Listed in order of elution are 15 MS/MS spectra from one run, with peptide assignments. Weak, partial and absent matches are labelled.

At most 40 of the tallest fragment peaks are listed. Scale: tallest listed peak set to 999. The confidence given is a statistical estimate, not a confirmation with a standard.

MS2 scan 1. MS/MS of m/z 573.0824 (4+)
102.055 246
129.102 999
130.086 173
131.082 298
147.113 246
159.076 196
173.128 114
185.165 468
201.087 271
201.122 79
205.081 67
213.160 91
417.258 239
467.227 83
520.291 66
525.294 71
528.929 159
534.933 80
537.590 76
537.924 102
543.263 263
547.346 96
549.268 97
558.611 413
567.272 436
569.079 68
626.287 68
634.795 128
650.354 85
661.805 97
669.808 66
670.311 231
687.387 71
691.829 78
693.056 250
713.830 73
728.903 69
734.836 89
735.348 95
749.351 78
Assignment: LVKKEGGKATVETDTGKTVTVK
Est. probability: 90%
Other contenders: nothing close
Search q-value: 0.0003
Ions assigned: 129.102 = y1-H2O, 185.165 = a2, 693.056 = y20+++, 102.055 = imm(E), 147.113 = y1, 417.258 = y8++, 130.086 = y1-NH3, 547.346 = y5, 213.160 = b2, 650.354 = y19+++, 525.294 = y10++, 728.903 = b14++

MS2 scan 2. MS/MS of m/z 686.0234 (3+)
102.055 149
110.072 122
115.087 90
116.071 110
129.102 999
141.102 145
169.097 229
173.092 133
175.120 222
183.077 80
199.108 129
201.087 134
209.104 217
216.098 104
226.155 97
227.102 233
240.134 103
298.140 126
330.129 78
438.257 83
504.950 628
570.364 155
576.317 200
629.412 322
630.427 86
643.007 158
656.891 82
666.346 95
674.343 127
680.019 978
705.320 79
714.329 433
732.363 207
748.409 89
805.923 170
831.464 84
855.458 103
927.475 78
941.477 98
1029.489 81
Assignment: EAEVDAEQRRGADAVKGVR
Est. probability: 90%
Other contenders: nothing close
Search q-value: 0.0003
Ions assigned: 680.019 = precursor-H2O+++, 714.329 = b13++, 629.412 = y6, 175.120 = y1, 576.317 = y16+++, 805.923 = y15-NH3++, 643.007 = y18+++, 102.055 = a1, 201.087 = b2, 173.092 = a2, 855.458 = y9-NH3, 941.477 = b18++, 748.409 = y14-NH3++, 656.891 = y12++, 183.077 = b2-H2O, 705.320 = b13-H2O++, 330.129 = b3

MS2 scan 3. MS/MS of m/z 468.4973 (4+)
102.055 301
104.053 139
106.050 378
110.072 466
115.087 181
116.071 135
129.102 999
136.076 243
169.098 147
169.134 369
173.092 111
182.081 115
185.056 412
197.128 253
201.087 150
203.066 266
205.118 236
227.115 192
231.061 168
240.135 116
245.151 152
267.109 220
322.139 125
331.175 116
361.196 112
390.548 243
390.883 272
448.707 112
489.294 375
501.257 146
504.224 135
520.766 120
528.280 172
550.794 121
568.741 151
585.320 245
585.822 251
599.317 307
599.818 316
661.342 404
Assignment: KEVKEEPAEAVGDWRK
Est. probability: 60%
Other contenders: nothing close
Ions assigned: 129.102 = y1-H2O, 661.342 = y5, 489.294 = y3, 102.055 = imm(E), 245.151 = y3++, 520.766 = b9++, 240.135 = b2-H2O, 331.175 = y5++

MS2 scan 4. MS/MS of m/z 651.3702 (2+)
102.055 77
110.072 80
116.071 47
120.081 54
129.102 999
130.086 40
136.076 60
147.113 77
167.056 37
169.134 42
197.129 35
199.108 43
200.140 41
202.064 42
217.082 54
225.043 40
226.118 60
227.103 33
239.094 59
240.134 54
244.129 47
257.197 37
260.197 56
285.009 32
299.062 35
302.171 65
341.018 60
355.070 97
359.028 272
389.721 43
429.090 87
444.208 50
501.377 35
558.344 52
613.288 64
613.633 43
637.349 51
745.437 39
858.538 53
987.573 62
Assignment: ADKEIEDLKIK
Est. probability: 90%
Other contenders: nothing close
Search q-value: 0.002
Source protein: Troponin I (B9VJM2)
Ions assigned: 129.102 = y1-H2O, 147.113 = y1, 102.055 = imm(E), 987.573 = y8, 260.197 = y2, 858.538 = y7, 558.344 = y9++, 444.208 = b4, 130.086 = y1-NH3, 745.437 = y6, 501.377 = y4

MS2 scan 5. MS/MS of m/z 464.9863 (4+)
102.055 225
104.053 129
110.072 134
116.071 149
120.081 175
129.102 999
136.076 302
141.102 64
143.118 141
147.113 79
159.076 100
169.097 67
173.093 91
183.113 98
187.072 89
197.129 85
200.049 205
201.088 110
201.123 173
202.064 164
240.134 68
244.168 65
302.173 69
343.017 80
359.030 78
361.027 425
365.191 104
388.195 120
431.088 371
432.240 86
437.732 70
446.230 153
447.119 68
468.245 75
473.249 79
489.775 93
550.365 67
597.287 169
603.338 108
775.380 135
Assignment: EVKEEPAEAVGDWRKN
Est. probability: 90%
Other contenders: nothing close
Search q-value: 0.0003
Source protein: Troponin I (B9VJM2)
Ions assigned: 102.055 = a1, 201.123 = a2, 597.287 = b5-H2O, 775.380 = y6, 388.195 = y6++, 603.338 = y4, 473.249 = y8++, 468.245 = b4-H2O, 437.732 = y7++, 302.173 = y4++

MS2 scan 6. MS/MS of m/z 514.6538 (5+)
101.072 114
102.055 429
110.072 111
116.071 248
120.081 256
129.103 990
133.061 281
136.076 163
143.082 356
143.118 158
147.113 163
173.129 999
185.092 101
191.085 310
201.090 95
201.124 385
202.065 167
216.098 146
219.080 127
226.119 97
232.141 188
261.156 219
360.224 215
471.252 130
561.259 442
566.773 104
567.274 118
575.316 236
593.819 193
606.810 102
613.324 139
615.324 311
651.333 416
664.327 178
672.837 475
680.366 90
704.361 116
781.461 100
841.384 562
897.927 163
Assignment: KVQHEMEEAQERADIAESQVNK
Est. probability: 90%
Other contenders: nothing close
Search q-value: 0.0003
Ions assigned: 129.103 = y1-H2O, 841.384 = b14++, 561.259 = b14+++, 102.055 = imm(E), 575.316 = y5, 261.156 = y2, 360.224 = y3, 147.113 = y1, 897.927 = b15++, 471.252 = y4-NH3, 704.361 = y6, 101.072 = imm(Q), 110.072 = imm(H)

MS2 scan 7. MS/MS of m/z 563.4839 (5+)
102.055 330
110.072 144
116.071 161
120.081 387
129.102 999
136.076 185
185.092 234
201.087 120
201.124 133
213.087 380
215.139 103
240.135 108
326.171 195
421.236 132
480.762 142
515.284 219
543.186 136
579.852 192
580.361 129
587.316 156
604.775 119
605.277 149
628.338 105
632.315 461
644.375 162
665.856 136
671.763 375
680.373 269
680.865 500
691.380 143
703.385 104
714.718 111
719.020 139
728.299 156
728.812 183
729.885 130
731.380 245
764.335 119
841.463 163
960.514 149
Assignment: HEM[Oxidation]EEAQERADIAESQVNKLRVKS
Est. probability: 90%
Other contenders: nothing close
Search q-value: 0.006
Ions assigned: 671.763 = b11++, 102.055 = imm(E), 579.852 = y10++, 644.375 = y11++, 728.299 = b12++, 110.072 = imm(H), 543.186 = b4, 714.718 = y19+++

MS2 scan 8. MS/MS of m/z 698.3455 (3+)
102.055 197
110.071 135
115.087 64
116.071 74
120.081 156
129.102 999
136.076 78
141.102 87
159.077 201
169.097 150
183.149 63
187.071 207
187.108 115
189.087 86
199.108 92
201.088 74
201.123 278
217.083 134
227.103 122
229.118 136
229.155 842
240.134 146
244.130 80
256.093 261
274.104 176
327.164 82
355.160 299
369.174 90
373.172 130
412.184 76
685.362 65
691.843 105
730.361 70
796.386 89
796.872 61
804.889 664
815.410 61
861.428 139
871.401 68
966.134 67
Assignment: NASVIPEGQFMDNKKASEK
Est. probability: 60%
Other contenders: nothing close
Ions assigned: 129.102 = y1-H2O, 804.889 = y14++, 355.160 = b4-NH3, 256.093 = b3-NH3, 102.055 = imm(E), 120.081 = imm(F), 861.428 = y15++, 691.843 = y12++, 796.386 = y14-NH3++, 412.184 = int. PEGQ

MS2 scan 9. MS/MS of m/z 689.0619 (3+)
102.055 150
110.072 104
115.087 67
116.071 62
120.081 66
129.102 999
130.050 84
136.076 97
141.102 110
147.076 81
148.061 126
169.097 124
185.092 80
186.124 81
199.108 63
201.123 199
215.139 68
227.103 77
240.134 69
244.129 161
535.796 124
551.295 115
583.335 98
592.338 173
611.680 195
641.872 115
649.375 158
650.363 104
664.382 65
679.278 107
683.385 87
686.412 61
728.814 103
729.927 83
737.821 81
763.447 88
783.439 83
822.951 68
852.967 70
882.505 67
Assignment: KGEVKVEGDKLVIDGHKIT
Est. probability: 90%
Other contenders: nothing close
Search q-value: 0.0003
Source protein: Glyceraldehyde-3-phosphate dehydrogenase (D7RF66)
Ions assigned: 592.338 = b11++, 102.055 = y1-H2O, 169.097 = b2-NH3, 535.796 = b10++, 641.872 = b12++, 110.072 = imm(H), 583.335 = b11-H2O++, 683.385 = precursor-NH3+++, 783.439 = y7, 186.124 = b2, 852.967 = b16++, 215.139 = y2-H2O, 882.505 = y8, 199.108 = b4-NH3++

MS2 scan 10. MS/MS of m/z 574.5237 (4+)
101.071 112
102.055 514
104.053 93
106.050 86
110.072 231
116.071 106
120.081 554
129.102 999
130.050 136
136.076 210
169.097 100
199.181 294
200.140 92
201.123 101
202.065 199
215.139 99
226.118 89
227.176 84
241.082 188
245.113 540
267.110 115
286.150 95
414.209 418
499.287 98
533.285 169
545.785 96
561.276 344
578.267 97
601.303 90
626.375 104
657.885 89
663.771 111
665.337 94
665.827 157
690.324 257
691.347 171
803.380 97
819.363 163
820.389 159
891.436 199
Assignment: REQFEEEQEAKAELQRGMS
Est. probability: 99%
Other contenders: nothing close
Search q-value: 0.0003
Ions assigned: 120.081 = imm(F), 102.055 = imm(E), 414.209 = b3, 561.276 = b4, 690.324 = b5, 891.436 = y8, 691.347 = y6, 533.285 = a4, 819.363 = b6, 820.389 = y7, 665.827 = y12-NH3++, 101.071 = imm(Q), 803.380 = y14++, 578.267 = y5, 545.785 = y10++, 286.150 = b2, 665.337 = y12-H2O++, 104.053 = imm(M), 601.303 = y11-H2O++, 106.050 = y1

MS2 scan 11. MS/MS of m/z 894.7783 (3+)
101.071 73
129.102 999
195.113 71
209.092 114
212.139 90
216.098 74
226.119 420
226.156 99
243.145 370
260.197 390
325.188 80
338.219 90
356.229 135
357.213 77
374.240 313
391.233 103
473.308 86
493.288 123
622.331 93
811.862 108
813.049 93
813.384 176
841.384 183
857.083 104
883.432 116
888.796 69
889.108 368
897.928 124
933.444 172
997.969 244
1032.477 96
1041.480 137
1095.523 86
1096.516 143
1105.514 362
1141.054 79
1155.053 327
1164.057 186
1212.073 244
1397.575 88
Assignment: KVQHEMEEAQERADIAESQVNKL
Est. probability: 99%
Other contenders: nothing close
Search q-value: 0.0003
Ions assigned: 260.197 = y2, 243.145 = int. NK, 889.108 = precursor-NH3+++, 1105.514 = b19++, 1155.053 = b20++, 374.240 = y3, 1212.073 = b21++, 997.969 = b17++, 1164.057 = y20++, 841.384 = b14++, 933.444 = b16++, 1096.516 = b19-H2O++, 1041.480 = b18++, 356.229 = b3, 897.928 = b15++, 493.288 = b4, 1032.477 = b18-H2O++, 622.331 = b5, 338.219 = b3-H2O, 473.308 = y4, 1095.523 = y19++, 357.213 = y3-NH3, 216.098 = int. SQ, 101.071 = imm(Q)

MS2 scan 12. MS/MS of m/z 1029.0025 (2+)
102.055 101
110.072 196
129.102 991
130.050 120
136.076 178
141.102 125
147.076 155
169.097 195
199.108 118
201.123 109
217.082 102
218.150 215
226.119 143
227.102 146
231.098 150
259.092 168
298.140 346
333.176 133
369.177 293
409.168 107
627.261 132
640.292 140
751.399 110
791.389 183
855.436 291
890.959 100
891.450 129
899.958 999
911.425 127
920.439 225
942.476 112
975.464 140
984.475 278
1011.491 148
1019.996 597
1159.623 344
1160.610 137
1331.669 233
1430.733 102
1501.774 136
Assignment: EEPAEAVGDWRKNIEDKA
Est. probability: 90%
Other contenders: nothing close
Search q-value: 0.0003
Source protein: Troponin I (B9VJM2)
Ions assigned: 899.958 = y16++, 1019.996 = precursor-H2O++, 298.140 = int. EPA, 1159.623 = y9, 369.177 = int. PAEA, 984.475 = b17++, 1331.669 = y11, 218.150 = y2, 169.097 = int. PA, 259.092 = b2, 231.098 = a2, 227.102 = int. EP, 975.464 = b17-H2O++, 1501.774 = y13, 333.176 = y3, 627.261 = b6, 891.450 = y16-NH3++, 911.425 = b16-H2O++, 141.102 = int. PA-CO, 199.108 = int. EP-CO, 201.123 = y2-NH3, 409.168 = b4-H2O, 1430.733 = y12, 102.055 = a1, 890.959 = y16-H2O++

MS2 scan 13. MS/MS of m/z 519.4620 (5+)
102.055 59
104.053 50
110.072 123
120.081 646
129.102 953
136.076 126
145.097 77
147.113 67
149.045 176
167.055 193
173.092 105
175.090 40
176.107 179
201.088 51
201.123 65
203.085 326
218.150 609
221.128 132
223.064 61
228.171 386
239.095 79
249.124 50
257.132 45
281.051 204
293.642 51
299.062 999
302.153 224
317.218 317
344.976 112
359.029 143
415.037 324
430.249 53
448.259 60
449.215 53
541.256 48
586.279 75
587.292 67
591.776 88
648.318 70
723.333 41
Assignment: FTAEEKMGIYKLTGAVMHHGNMK
Est. probability: 90%
Other contenders: nothing close
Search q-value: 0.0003
Ions assigned: 129.102 = y1-H2O, 120.081 = imm(F), 302.153 = b3-H2O, 221.128 = a2, 136.076 = imm(Y), 110.072 = imm(H), 591.776 = y11++, 586.279 = y5, 648.318 = y12++, 147.113 = y1, 102.055 = imm(E), 430.249 = int. KMGI, 449.215 = y4, 293.642 = y5++, 104.053 = imm(M), 249.124 = b2, 541.256 = y10++, 723.333 = y6

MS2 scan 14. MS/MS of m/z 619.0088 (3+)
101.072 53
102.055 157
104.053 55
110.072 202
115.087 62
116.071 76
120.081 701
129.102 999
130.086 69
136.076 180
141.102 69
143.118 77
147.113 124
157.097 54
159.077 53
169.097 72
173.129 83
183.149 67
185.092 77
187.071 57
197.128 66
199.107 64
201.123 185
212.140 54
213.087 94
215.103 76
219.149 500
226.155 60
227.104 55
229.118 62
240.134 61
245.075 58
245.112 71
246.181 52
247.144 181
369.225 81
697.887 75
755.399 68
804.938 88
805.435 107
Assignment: FVVDADEMYLKGKLVK
Est. probability: 90%
Other contenders: nothing close
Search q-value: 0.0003
Ions assigned: 129.102 = y1-H2O, 120.081 = imm(F), 219.149 = a2, 247.144 = b2, 136.076 = imm(Y), 102.055 = imm(E), 147.113 = y1, 805.435 = y14++ M+1, 804.938 = y14++, 697.887 = y12++, 130.086 = y1-NH3, 755.399 = y13++, 104.053 = imm(M), 246.181 = y2

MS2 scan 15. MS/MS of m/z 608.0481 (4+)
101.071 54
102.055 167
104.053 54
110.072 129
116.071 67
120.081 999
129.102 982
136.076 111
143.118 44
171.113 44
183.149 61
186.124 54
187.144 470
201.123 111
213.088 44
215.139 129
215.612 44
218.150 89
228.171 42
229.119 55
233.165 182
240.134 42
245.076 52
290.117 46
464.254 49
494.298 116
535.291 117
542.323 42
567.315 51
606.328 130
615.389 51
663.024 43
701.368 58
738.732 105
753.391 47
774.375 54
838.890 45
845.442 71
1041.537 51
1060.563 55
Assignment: FLKAGDSDGDGKIGADEFAAM[Oxidation]VKA
Est. probability: 90%
Other contenders: nothing close
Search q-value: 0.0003
Source protein: Parvalbumin (D2KQG1)
Ions assigned: 120.081 = imm(F), 233.165 = a2, 102.055 = imm(E), 606.328 = y6, 535.291 = y5, 201.123 = y2-NH3, 218.150 = y2, 701.368 = b7-H2O, 774.375 = b16++, 186.124 = b3-H2O++, 104.053 = imm(M), 464.254 = y4, 753.391 = y7, 290.117 = int. AAM[Oxidation], 838.890 = b17++

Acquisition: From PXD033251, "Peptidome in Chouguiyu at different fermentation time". Taxonomy: Siniperca chuatsi. The study profiles the peptidome of Chouguiyu, a traditional fermented mandarin fish, after 0, 4 and 8 days of fermentation, with three samples per time point. It aims to identify ACE inhibitory peptides, their precursor proteins, and the microbes whose proteases may form them. No enzymatic digestion preceded the measurement of these peptides. The mass spectrometer used was Q Exactive HF, with HCD as the fragmentation method.